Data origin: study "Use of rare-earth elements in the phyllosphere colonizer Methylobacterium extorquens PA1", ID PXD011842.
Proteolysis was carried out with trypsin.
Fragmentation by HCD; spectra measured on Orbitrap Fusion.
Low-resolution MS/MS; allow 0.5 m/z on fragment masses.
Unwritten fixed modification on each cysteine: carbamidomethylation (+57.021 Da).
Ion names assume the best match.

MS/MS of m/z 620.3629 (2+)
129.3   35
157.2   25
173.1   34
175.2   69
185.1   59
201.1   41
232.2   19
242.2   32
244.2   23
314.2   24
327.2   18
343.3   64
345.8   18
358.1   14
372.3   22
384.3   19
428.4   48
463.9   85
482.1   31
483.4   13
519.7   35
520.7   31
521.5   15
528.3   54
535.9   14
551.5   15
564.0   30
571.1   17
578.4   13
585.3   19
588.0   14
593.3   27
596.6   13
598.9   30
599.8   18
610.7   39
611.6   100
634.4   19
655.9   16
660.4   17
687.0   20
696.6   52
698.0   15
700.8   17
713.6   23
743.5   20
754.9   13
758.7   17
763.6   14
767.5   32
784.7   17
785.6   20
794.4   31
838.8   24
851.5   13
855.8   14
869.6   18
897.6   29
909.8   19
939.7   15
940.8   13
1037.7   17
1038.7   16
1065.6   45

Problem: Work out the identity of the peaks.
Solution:
| m/z | ion |
|---|---|
| 157.2 | a2 |
| 175.2 | y1 |
| 185.1 | b2 |
| 314.2 | b3 |
| 343.3 | y3 |
| 428.4 | y8(2+) |
| 463.9 | y9(2+) |
| 528.3 | y10(2+) |
| 564.0 | y11(2+) |
| 611.6 | prec-H2O(2+) |
| 713.6 | y6 |
| 869.6 | a9 |
| 897.6 | b9 |
| 1065.6 | b11 |

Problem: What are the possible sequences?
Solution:
1. LAEAAATLRPAR | secure, 99%

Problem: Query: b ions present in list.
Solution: b2, b3, b9 and b11.